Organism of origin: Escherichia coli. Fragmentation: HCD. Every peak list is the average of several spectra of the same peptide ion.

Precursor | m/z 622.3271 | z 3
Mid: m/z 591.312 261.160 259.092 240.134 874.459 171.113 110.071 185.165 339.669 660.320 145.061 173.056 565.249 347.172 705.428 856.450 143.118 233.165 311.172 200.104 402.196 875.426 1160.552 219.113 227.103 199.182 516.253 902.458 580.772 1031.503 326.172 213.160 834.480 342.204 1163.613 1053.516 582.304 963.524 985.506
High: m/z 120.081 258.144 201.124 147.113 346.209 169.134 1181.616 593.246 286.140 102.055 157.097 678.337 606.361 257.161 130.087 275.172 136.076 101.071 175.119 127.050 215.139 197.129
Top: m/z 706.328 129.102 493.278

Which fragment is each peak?
101.07 → Q immonium
102.06 → E immonium
120.08 → F immonium
129.10 → y1-H2O
130.09 → y1-NH3
145.06 → a2
147.11 → y1
173.06 → b2
257.16 → y2-H2O
258.14 → a3
275.17 → y2
286.14 → b3
326.17 → internal PVE
342.20 → internal EVI
346.21 → y3
347.17 → internal FAQ
493.28 → y4
606.36 → y5
705.43 → y6
834.48 → y7
874.46 → a9
902.46 → b9
963.52 → y8
1031.50 → b10
1160.55 → b11

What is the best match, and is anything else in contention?
GDLGVEIPVEEVIFAQK and a sodium ion in place of a proton (+21.982 Da), position not fixed by the fragments
Estimated probability: 0.99
Other contenders: none in contention

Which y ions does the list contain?
y1, y2, y3, y4, y5, y6, y7 and y8.

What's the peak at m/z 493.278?
m/z: 493.278 | Ion: y4 | Description: the last 4 residues (FAQK), charge 1+

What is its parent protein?
Pyruvate kinase I (pykF, P0AD61), residues 245 to 261.